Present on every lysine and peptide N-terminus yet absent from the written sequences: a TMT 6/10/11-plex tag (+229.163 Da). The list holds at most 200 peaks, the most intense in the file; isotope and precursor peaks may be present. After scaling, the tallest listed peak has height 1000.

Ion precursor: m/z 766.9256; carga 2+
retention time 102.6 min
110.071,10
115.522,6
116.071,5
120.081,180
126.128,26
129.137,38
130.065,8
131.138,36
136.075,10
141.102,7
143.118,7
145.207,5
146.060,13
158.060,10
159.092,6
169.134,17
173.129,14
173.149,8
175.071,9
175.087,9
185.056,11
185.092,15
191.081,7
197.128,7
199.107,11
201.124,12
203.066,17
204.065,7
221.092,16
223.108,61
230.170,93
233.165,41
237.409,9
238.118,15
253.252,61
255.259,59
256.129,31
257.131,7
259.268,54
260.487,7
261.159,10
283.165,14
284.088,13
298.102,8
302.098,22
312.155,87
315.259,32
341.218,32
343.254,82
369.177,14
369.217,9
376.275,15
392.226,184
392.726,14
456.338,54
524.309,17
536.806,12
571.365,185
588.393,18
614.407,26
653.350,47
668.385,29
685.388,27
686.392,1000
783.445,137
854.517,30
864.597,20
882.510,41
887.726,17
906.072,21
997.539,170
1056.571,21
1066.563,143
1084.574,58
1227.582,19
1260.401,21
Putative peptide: LLDDPVDSIIFG 99%
Calculated monoisotopic mass: 1531.8337 Da | Explained intensity: 73% | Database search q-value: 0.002 | Protein match: Cupin type-1 domain-containing protein (KIW84_024656, A0A9D5BCZ9) | Position in protein: 400-411 | Organism: Pisum sativum | Precursor neutral mass: 1531.837 Da | Cleavage: one end was not made by the enzyme | Stretches of unproven order: F11-G12
Fragment ions:
223.108 y2
343.254 b1
456.338 b2
571.365 b3
686.392 b4
783.445 b5
882.510 b6
997.539 b7
1084.574 b8
668.385 b4-H2O
1066.563 b8-H2O
315.259 a1
854.517 a6
1056.571 a8
169.134 PV-CO internal
173.129 SI-CO internal
175.071 DS-CO internal
185.056 DS-H2O internal
197.128 PV internal
201.124 SI internal
203.066 DS internal
233.165 IF-CO internal
261.159 IF internal
312.155 DPV internal
120.081 immonium F
230.170 whole tag
126.128 reporter
129.137 reporter
131.138 reporter

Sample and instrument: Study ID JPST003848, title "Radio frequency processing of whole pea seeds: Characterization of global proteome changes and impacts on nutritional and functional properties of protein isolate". In terms of species, the sample is from Lathyrus oleraceus subsp. oleraceus. The sample: material: seed protein isolate. The enzyme used for digestion was trypsin. The mass spectrometer used for acquisition was Q Exactive.